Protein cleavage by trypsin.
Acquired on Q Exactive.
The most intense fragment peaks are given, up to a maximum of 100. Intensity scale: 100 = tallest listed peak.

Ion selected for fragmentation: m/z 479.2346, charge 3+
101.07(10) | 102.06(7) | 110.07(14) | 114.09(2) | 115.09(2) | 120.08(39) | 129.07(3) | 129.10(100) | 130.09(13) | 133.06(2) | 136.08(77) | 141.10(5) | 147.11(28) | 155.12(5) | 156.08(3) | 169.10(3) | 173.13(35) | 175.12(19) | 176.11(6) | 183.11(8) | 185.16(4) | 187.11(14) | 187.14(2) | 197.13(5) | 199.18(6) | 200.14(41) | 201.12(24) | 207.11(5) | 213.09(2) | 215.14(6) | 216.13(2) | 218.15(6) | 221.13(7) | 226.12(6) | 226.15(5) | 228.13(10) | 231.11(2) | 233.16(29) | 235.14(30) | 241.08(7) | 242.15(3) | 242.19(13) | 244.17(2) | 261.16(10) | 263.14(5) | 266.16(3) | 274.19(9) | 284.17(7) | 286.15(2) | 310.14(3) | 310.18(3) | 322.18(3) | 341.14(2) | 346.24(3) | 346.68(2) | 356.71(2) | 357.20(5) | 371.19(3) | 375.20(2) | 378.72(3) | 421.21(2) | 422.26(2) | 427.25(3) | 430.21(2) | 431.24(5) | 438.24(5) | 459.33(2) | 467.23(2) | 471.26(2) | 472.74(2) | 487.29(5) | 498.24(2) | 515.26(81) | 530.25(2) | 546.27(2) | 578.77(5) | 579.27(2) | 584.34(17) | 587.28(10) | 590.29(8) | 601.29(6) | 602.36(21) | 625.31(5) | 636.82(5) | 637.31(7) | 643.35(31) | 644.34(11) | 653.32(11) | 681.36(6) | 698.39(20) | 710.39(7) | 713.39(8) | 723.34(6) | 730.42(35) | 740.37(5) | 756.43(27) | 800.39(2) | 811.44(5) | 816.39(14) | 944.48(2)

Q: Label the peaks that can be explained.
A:
147.11	y1 +K
310.18	y2 +Y
438.24	y3 +Q
653.32	y5 +SQ
816.39	y6 +Y
944.48	y7 +K
472.74	y7(2+)
530.25	y8(2+) +D
587.28	y9(2+) +N
636.82	y10(2+) +V
263.14	b2 +YV
129.10	y1-18
130.09	y1-17
421.21	y3-17
578.77	y9-17(2+)
235.14	a2
101.07	Q immonium
136.08	Y immonium
637.31	y10(2+) 13C

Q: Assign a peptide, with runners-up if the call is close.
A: {"YVNDKYSQQYK": "99%"}

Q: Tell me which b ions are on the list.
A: b2.

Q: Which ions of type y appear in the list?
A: y1, y2, y3, y5, y6, y7, y8, y9 and y10.

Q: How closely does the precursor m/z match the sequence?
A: Using the theoretical m/z of 479.2333, one obtains an error of +2.8 ppm.